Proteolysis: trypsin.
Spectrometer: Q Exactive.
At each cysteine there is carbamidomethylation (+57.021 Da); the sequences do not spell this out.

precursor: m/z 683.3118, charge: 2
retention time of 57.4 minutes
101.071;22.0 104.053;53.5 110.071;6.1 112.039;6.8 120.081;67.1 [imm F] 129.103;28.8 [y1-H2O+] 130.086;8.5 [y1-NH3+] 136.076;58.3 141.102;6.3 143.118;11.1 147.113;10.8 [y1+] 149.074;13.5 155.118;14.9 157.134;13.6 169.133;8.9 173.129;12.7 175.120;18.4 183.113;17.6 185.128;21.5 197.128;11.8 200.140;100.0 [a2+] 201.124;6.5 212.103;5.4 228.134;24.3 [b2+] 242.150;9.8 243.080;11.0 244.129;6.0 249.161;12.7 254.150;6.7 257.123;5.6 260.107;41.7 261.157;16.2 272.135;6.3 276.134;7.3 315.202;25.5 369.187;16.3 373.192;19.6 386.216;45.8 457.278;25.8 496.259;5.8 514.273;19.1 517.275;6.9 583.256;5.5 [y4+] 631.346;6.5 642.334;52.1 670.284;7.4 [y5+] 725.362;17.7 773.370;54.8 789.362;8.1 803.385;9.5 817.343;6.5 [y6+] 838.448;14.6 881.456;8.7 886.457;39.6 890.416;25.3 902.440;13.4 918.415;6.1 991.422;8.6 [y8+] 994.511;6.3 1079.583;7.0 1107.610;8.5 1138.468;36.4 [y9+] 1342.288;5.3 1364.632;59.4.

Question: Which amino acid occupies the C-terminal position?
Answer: Lysine, symbol K.

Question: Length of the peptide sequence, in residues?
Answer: 11 residues in total.

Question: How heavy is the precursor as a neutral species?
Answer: (m/z − 1.00728) × 2 = 1364.609 Da.

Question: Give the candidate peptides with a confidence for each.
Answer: NIFSSFSCEFK [99%]
Looks chimeric with: IASLMDDGVAAVIM[Oxidation]QQPNR [z=3] - 175.120 [y1+]; 185.128 [b2+]; 386.216 [y3+]; 514.273 [y4+]; 642.334 [y5+]; 789.362 [y6+]